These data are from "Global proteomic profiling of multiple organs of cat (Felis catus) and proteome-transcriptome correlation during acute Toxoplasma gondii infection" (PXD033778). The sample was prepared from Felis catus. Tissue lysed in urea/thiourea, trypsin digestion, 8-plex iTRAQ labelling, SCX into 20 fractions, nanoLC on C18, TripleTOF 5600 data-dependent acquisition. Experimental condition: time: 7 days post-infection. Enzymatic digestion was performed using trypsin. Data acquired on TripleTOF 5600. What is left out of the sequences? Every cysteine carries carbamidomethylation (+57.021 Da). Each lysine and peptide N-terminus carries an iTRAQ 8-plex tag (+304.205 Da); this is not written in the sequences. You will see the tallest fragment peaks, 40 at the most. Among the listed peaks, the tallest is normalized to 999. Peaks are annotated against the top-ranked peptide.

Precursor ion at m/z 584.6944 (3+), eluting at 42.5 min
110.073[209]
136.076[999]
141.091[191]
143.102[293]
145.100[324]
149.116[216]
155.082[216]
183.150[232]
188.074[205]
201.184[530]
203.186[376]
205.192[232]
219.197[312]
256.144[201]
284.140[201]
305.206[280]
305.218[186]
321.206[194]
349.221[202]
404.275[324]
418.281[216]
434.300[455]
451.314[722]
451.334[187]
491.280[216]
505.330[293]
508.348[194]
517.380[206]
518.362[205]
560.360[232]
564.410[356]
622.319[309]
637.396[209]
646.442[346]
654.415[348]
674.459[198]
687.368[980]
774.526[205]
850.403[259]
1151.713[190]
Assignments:
ion	m/z
y1-NH3	434.300
y1	451.314
b2	505.330
y2	564.410
y4	774.526
Plausible peptides:
* ISPGAFTPLLK, 90%
PTMs: only the fixed ones; Formula: C69[13C]14H138N18[15N]2O20; Theoretical neutral mass: 1751.0807 Da; Intensity explained: 17%; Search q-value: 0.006; Protein: Decorin (DCN, A0ABI7XAI6); Location: 121-131; Organism: Felis catus; Order not fixed by the main ion series: I1-S2, P3-T7, P8-L9